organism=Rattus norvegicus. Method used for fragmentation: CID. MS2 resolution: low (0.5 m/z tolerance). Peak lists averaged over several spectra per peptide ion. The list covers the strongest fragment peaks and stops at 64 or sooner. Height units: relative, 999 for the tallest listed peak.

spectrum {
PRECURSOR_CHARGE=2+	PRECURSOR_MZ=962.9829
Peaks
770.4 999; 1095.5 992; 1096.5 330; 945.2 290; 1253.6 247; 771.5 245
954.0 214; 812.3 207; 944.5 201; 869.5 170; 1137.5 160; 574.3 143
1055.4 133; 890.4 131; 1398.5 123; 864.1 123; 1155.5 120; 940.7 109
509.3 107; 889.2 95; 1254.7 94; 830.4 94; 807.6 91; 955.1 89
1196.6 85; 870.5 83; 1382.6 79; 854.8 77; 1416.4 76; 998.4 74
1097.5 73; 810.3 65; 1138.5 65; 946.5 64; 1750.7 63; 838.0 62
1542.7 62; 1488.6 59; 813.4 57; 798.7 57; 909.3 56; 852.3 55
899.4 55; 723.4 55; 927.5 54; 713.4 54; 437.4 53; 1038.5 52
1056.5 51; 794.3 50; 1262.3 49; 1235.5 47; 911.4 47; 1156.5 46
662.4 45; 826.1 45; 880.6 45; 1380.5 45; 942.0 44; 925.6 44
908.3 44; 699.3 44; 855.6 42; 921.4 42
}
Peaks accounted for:
mz,ion
437.4,y3
574.3,y4
770.4,y6
869.5,y7
998.4,y8
1095.5,y9
1196.6,y10
1253.6,y11
1382.6,y12
1542.7,y13
807.6,y14++
864.1,y15++
830.4,b8
927.5,b9
1056.5,b10
1155.5,b11
1488.6,b14
1750.7,b16
812.3,b8-H2O
1038.5,b10-H2O
1137.5,b11-H2O
899.4,a9
954.0,precursor-H2O++
771.5,y6 isotope
870.5,y7 isotope
1096.5,y9 isotope
1138.5,b11-H2O isotope
1156.5,b11 isotope
1254.7,y11 isotope
Assignment: VVIAC(+57.02)EGTPEVPVHFDR
Confidence: 99%
Molecular formula: C85H133N23O26S
Theoretical neutral mass: 1923.9513 Da
Protein: Ribonuclease 4 (Rnase4, O55004)
Protein positions: 131-147
Organism: Rattus norvegicus
Residues whose order the peaks leave open: P12-V13, F15-D16